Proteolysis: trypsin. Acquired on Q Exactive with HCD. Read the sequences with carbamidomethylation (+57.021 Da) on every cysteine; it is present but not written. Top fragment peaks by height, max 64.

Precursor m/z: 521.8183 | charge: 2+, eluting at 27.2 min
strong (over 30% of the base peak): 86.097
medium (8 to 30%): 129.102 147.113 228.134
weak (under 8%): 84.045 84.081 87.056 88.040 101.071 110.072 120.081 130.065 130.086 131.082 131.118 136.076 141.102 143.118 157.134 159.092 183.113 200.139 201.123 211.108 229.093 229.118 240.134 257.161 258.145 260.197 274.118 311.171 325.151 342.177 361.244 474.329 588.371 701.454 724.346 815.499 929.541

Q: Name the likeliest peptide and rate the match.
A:
#1 INNLNLTLK (very strong, 99%)

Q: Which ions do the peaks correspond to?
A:
84.081 → imm K-NH3
86.097 → imm L/I
87.056 → imm N
129.102 → y1-H2O
130.086 → y1-NH3
147.113 → y1
200.139 → a2
211.108 → b2-NH3
228.134 → b2
229.093 → int(NN)
260.197 → y2
325.151 → b3-NH3
342.177 → b3
361.244 → y3
474.329 → y4
588.371 → y5
701.454 → y6
815.499 → y7
929.541 → y8

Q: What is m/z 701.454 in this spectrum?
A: The identity of the m/z 701.454 peak is y6: the last 6 residues (LNLTLK), charge 1+.

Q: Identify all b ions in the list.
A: b2 and b3.

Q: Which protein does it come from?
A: TonB-dependent iron-siderophore receptor (VSAL_I0137, B6EP95), residues 361 to 369.

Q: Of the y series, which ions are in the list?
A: y1, y2, y3, y4, y5, y6, y7 and y8.